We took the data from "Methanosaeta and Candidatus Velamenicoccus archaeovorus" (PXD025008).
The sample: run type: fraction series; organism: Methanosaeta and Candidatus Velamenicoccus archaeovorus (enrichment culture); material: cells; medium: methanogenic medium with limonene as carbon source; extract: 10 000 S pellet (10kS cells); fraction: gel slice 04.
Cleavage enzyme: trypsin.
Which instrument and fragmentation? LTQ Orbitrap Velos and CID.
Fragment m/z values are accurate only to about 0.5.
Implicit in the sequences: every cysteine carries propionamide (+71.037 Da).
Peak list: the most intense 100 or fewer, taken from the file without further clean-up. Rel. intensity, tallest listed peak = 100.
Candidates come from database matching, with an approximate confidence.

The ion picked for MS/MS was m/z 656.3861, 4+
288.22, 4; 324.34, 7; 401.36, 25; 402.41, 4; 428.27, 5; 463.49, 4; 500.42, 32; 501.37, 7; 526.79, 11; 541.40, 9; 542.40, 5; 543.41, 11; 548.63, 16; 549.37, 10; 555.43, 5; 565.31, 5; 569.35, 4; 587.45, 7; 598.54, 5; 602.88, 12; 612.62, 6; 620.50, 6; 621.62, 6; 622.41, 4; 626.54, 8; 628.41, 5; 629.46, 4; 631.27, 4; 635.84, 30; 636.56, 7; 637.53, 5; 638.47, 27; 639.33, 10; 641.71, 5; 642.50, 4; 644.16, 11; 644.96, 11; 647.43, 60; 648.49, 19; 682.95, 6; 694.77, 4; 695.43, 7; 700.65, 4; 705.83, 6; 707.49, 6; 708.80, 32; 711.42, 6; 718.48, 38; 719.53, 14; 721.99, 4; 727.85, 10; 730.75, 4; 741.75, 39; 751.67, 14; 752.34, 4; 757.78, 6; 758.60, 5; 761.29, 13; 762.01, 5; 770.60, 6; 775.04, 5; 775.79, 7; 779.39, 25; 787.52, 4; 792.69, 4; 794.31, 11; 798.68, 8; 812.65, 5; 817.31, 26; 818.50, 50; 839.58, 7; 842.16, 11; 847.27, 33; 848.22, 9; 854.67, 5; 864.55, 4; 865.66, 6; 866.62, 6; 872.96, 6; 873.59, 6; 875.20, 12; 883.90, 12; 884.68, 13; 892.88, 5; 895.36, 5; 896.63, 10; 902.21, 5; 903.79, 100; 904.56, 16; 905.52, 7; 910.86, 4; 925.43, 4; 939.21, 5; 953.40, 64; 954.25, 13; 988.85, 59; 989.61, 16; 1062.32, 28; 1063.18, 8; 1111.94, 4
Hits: {"VAEAAVIGKPDEVKGEVIVAFVILR": 0.99}
Modified residues: none
Theoretical neutral mass: 2621.5156 Da
Mass error: -0.1 ppm
Explained intensity: 57%
Backbone bonds with an ion: 14 of 24
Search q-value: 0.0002
Measured neutral mass: 2621.515 Da
Residues whose order the peaks leave open: E3-A4, I7-G8, P10-V17, L24-R25
What each peak is:
mz,ion
903.79,b18(2+)
953.40,b19(2+)
647.43,y5
988.85,b20(2+)
818.50,y23(3+)
741.75,b22(3+)
718.48,y6
847.27,b17(2+)
500.42,y4
708.80,b21(3+)
635.84,b19(3+)
1062.32,b21(2+)
779.39,b23(3+)
401.36,y3
648.49,y5+i
719.53,y6+i
751.67,y21(3+)
602.88,b18(3+)
842.16,y24(3+)
727.85,y20(3+)
541.40,b6
501.37,y4+i
839.58,b9
711.42,b8
288.22,y2
402.41,y3+i